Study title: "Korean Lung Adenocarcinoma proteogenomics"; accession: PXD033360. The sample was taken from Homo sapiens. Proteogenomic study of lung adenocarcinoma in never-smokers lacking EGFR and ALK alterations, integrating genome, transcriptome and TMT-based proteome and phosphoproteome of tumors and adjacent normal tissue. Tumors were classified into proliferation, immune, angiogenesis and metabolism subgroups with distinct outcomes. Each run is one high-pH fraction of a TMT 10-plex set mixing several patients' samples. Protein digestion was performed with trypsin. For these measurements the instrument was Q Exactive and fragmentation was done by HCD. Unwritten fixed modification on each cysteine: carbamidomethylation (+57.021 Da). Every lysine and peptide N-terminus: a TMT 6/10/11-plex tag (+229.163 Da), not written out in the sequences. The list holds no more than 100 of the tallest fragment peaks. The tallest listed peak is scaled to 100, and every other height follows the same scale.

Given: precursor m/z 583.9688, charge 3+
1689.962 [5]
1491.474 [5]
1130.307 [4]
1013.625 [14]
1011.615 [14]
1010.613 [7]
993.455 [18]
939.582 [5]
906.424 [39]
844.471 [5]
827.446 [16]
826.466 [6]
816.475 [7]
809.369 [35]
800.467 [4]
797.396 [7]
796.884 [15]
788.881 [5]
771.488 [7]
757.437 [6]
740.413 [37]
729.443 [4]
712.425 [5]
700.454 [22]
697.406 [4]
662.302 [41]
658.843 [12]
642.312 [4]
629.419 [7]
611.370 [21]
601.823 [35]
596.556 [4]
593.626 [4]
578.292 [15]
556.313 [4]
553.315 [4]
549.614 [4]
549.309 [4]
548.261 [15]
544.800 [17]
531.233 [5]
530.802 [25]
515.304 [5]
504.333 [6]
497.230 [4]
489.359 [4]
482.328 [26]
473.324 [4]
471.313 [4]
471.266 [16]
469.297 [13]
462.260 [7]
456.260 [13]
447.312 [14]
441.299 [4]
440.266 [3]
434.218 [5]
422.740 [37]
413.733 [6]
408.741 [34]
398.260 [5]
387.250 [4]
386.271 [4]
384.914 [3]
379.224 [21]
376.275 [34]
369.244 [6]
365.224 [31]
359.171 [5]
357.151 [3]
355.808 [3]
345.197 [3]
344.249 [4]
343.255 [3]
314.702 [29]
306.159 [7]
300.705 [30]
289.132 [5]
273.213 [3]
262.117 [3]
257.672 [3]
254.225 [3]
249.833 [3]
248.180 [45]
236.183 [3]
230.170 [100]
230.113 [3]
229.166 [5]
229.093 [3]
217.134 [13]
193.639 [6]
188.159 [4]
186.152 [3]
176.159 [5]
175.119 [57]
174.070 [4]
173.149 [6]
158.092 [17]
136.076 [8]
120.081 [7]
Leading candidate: RLEESPFNNQMR
Reliability: secure
Other contenders: n/a
PTMs: only the fixed ones | Formula: C71[13C]4H121N22[15N]O23S | Theoretical neutral mass: 1748.8831 Da | Error: +0.8 ppm | Explained intensity: 57% | Bonds covered: 10 of 11 | Source protein: Telomerase protein component 1 (TEP1, Q99973) | Residues: 1340-1351
Annotated peaks: 120.081 is F immonium, 158.092 is y1-17, 175.119 is y1, 193.639 is b1(2+), 229.093 is NN internal, 230.170 is whole tag, 262.117 is FN internal, 289.132 is y2-17, 306.159 is y2, 314.702 is b3(2+), 357.151 is NNQ internal, 359.171 is PFN internal, 379.224 is b4(2+), 386.271 is b1, 413.733 is b5-18(2+), 422.740 is b5(2+), 434.218 is y3, 462.260 is b6-18(2+), 471.266 is b6(2+), 482.328 is b2-17, 497.230 is y8(2+), 531.233 is y4-17, 544.800 is b7(2+), 548.261 is y4, 578.292 is prec-17(3+), 601.823 is b8(2+), 611.370 is b3-17, 658.843 is b9(2+), 662.302 is y5, 729.443 is a4, 740.413 is b4-17, 757.437 is b4, 809.369 is y6, 816.475 is a5, 826.466 is b5-18, 827.446 is b5-17, 844.471 is b5, 906.424 is y7, 993.455 is y8